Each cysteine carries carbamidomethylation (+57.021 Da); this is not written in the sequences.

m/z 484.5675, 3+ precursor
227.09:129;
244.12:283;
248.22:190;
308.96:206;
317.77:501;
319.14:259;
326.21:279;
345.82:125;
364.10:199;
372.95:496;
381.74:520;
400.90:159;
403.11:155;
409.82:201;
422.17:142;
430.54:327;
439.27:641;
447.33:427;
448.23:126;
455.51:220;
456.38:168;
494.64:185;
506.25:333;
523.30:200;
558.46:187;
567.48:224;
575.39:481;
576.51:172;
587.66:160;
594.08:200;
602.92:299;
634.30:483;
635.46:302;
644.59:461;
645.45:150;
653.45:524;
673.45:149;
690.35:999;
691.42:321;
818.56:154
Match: SRFDQQDQQATK, very high, 99%
Monoisotopic mass: 1450.6801 Da; Error: +0.4 ppm; Share of listed intensity explained: 63%; Bonds covered: 9 of 11; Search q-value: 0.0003; Neutral mass: 1450.681 Da
Assignments: 690.35 -> y_6; 439.27 -> b_7(2+); 653.45 -> b_11(2+); 381.74 -> b_6(2+); 317.77 -> b_5(2+); 634.30 -> b_5; 575.39 -> y_5; 447.33 -> y_4; 506.25 -> b_4; 691.42 -> y_6 iso1; 602.92 -> b_10(2+); 244.12 -> b_2; 319.14 -> y_3; 567.48 -> b_9(2+); 409.82 -> y_7(2+); 248.22 -> y_2; 576.51 -> y_5 iso1; 400.90 -> y_7-H2O(2+); 227.09 -> b_2-NH3; 448.23 -> y_4 iso1; 345.82 -> y_6(2+)

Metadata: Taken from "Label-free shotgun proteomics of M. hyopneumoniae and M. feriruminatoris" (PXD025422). Organisms in this study: Mesomycoplasma hyopneumoniae 232 and Mycoplasma feriruminatoris. Digestion protease: trypsin. For these measurements the instrument was LTQ Orbitrap Velos and fragmentation was done by CID. MS2 resolution: low (0.5 m/z tolerance).